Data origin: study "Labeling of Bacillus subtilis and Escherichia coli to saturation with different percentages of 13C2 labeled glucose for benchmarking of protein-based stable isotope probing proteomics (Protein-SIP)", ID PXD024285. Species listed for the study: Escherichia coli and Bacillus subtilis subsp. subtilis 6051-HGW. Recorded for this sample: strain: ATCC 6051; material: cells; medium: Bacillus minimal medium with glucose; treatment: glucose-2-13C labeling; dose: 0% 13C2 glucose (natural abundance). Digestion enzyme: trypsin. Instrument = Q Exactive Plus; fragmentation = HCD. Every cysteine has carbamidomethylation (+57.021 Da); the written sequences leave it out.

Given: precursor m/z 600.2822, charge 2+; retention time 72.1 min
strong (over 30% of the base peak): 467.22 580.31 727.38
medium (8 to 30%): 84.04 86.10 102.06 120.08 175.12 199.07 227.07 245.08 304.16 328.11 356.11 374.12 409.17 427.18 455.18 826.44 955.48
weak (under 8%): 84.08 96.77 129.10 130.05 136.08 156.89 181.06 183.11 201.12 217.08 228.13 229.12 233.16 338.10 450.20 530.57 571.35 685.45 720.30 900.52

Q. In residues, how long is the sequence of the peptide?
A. Its length is 9 residues.

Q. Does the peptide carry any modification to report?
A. No modification to report.

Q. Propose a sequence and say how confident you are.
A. EDEVFLYER
Probability: 99%
Other contenders: -

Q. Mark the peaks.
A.
y1	175.12
y2	304.16
y3	467.22
y4	580.31
y5	727.38
y6	826.44
y7	955.48
b2	245.08
b3	374.12
y3-17	450.20
b2-18	227.07
b3-18	356.11
b4-18	455.18
a1	102.06
a2	217.08
internal EV-28	201.12
internal EV	229.12
E-18 immonium	84.04
L/I immonium	86.10
F immonium	120.08
Y immonium	136.08

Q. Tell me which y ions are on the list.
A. y1, y2, y3, y4, y5, y6 and y7.

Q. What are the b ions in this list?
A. b2 and b3.